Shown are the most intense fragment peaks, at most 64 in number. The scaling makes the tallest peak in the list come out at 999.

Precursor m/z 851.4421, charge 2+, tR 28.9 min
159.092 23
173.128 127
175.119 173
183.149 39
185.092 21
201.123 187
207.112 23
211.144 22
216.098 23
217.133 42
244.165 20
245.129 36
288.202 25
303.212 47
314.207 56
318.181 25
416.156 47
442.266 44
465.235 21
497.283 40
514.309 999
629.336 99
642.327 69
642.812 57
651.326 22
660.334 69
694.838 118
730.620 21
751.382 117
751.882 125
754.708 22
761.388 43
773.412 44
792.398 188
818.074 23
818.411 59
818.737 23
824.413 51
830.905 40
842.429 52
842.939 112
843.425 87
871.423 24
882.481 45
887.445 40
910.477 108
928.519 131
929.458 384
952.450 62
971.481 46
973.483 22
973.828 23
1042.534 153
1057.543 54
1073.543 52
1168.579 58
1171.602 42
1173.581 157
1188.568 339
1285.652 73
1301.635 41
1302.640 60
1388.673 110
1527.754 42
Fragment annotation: 175.119 -> y1 +R, 303.212 -> y2 +K, 514.309 -> y4 +PN, 629.336 -> y5 +D, 792.398 -> y6 +Y, 929.458 -> y7 +H, 465.235 -> y7^2, 1042.534 -> y8 +L, 1173.581 -> y9 +M, 1301.635 -> y10 +Q, 651.326 -> y10^2, 1388.673 -> y11 +S, 694.838 -> y11^2, 751.382 -> y12^2 +L, 201.123 -> b2 +SL, 314.207 -> b3 +L, 660.334 -> b6 +SQM, 773.412 -> b7 +L, 910.477 -> b8 +H, 1073.543 -> b9 +Y, 1188.568 -> b10 +D, 1527.754 -> b13 +PNK, 497.283 -> y4-17, 642.812 -> y10-17^2, 642.327 -> b6-18, 173.128 -> a2, 882.481 -> a8, 842.429 -> parent-18^2, 216.098 -> internal SQ, 416.156 -> internal HYD, 442.266 -> internal LLSQ, 751.882 -> y12^2 isotope, 1302.640 -> y10 isotope
Putative peptide: SLLSQMLHYDPNKR (very high)
PTMs: none; Calculated monoisotopic mass: 1700.8668 Da; Share of listed intensity explained: 76%; Backbone bonds with an ion: 11 of 13; Precursor neutral mass: 1700.870 Da; Residues the ladder does not order: S1-L2, P11-N12

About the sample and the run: Biological source: Homo sapiens. Virotrap traps protein complexes inside HIV-1 GAG-based virus-like particles released from HEK293T cells, avoiding cell lysis. Particles were purified and analysed by LC-MS/MS for several GAG-bait fusions (A20 with and without TNF, FADD, MYD88, NEMO, RNF41, TANK) against 19 unrelated control experiments. Small-molecule targets were also trapped using a GAG-eDHFR bait with methotrexate-linked simvastatin, tamoxifen or reversine versus DMSO. The proteins had been digested by trypsin. For these spectra the fragmentation method was HCD.